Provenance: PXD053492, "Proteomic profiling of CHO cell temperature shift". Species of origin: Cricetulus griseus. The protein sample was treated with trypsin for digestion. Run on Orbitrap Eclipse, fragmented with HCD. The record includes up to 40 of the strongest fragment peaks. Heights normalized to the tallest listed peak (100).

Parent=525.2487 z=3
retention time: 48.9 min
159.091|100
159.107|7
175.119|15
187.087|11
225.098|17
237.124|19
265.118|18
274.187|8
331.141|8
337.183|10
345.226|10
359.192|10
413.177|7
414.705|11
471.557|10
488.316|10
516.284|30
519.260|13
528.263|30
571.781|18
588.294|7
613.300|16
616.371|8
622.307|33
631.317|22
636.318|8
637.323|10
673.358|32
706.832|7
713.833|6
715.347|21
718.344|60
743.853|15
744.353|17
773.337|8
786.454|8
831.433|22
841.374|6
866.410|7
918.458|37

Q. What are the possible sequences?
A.
* SGWTSHSISDGNGLR [secure]

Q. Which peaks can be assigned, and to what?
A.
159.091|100 imm. W
159.107|7 ?
175.119|15 y1
187.087|11 ?
225.098|17 SH internal
237.124|19 ?
265.118|18 ?
274.187|8 ?
331.141|8 b3
337.183|10 ?
345.226|10 y3
359.192|10 ?
413.177|7 TSHS internal
414.705|11 ?
471.557|10 ?
488.316|10 ?
516.284|30 y5
519.260|13 y10-H2O 2+
528.263|30 y10 2+
571.781|18 y11 2+
588.294|7 ?
613.300|16 y6-H2O
616.371|8 ?
622.307|33 y12 2+
631.317|22 y6
636.318|8 ?
637.323|10 ?
673.358|32 ?
706.832|7 y13-NH3 2+
713.833|6 ?
715.347|21 y13 2+
718.344|60 y7
743.853|15 y14 2+
744.353|17 y14 2+ M+1
773.337|8 ?
786.454|8 ?
831.433|22 y8
841.374|6 ?
866.410|7 ?
918.458|37 y9

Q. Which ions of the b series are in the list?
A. b3.

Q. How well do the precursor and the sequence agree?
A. Since the calculated m/z is 525.2500, the error works out to -2.4 ppm.

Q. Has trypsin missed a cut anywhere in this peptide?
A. No site was missed.